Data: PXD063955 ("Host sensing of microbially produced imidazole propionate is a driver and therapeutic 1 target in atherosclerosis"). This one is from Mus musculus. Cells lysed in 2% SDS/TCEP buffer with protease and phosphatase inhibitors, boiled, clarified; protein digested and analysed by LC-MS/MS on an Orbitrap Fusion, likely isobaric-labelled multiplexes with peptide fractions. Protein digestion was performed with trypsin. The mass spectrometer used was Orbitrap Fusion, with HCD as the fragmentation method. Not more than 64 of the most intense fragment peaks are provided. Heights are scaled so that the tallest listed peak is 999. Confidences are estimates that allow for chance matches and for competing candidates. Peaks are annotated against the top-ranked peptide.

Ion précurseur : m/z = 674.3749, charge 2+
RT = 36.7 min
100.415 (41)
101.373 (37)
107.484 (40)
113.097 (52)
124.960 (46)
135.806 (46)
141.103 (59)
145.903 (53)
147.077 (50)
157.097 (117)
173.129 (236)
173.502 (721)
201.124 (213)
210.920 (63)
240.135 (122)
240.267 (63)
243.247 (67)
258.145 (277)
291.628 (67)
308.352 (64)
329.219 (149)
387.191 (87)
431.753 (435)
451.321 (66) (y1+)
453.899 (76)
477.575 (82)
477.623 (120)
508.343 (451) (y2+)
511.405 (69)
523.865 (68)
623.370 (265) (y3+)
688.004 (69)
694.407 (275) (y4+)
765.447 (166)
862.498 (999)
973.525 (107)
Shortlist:
1. (+304.21)-FSDADGK(+304.21) (98%)
Modifications: a TMTpro tag on the N-terminus and a TMTpro tag on K7
Chemical formula: C47[13C]14H96N10[15N]4O19
Calculated mass: 1346.7327 Da
Error: +1.9 ppm
Matched intensity: 18%
Bond coverage: 4 of 6
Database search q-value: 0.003
Species: Mus musculus
Neutral mass: 1346.735 Da